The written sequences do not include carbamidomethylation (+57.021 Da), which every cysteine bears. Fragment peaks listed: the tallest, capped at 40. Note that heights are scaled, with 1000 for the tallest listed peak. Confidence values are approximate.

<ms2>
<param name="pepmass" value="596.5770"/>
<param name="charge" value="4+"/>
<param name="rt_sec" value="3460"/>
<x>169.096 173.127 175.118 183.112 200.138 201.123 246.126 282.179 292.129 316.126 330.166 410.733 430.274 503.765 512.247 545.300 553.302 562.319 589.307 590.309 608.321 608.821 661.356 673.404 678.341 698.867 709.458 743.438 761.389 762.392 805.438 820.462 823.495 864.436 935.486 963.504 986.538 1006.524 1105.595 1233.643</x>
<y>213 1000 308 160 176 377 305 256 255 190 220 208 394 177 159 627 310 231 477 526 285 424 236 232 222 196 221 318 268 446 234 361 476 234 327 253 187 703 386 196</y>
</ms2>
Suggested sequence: LGIKPSINYYQVADFKDALAR picked at isotope +1
ID confidence: 90%
Next best: nothing close
Calculated mass: 2381.2743 Da
Bond coverage: 12 of 20
Source protein: Ribonuclease T2 (RNASET2, O00584)
Observed mass: 2382.279 Da (M+1 peak)
Fragment assignments: int(SI-CO) = 173.13 | y9 = 1006.52 | y5 = 545.30 | b8 = 823.50 | y11-NH3 2+ = 608.82 | y4 = 430.27 | y10 = 1105.60 | int(SI) = 201.12 | y7 = 820.46 | y8 = 935.49 | y10 2+ = 553.30 | y1 = 175.12 | y11-H2O 2+ = 608.32 | int(YQ) = 292.13 | y6 = 673.40 | b7 = 709.46 | y7 2+ = 410.73 | y12 2+ = 698.87 | y11 = 1233.64 | y9 2+ = 503.77 | int(SI-H2O) = 183.11

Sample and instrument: The biological source of the sample is Homo sapiens. Protease: trypsin. Fragmentation was done with HCD.